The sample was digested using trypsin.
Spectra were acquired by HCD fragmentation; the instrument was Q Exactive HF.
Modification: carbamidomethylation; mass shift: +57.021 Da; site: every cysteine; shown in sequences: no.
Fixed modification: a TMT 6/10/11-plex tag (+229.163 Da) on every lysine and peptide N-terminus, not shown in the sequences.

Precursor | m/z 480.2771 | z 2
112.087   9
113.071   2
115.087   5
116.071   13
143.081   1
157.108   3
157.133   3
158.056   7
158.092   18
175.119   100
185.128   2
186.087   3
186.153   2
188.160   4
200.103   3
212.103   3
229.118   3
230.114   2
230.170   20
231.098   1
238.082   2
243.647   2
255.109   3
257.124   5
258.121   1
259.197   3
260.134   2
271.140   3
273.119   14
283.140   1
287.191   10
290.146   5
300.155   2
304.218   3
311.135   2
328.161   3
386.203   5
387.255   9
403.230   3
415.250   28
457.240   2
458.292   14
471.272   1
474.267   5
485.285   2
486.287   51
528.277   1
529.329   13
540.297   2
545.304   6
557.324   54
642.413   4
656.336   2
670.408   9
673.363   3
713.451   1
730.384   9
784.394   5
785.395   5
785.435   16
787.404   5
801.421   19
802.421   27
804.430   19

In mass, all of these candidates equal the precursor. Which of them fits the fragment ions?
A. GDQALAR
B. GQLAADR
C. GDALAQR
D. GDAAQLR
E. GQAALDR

It is E, GQAALDR. The b and y ions that match come to 4 for A, 8 for B, 4 for C, 4 for D and 12 for E.

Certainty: confident
Peak assignments: y1 175.12; b4 557.32; b3 486.29; b2 415.25; cleaved tag 230.17; y1-NH3 158.09; b6 785.44; a3 458.29; y2-NH3 273.12; a4 529.33; b1 287.19; b5 670.41; imm. R-NH3 112.09; a2 387.26; y5 545.30; AA-CO internal 115.09; y3-NH3 386.20; y2 290.15; y4 474.27; a5 642.41; a1 259.20; LD internal 229.12; y1-H2O 157.11; y3 403.23; QAA internal 271.14; AL-CO internal 157.13; QA internal 200.10; y6 673.36; AL internal 185.13; y4-NH3 457.24; b4-NH3 540.30; y6-NH3 656.34; ALD internal 300.16; y5-NH3 528.28; prec-H2O++ 471.27; AA internal 143.08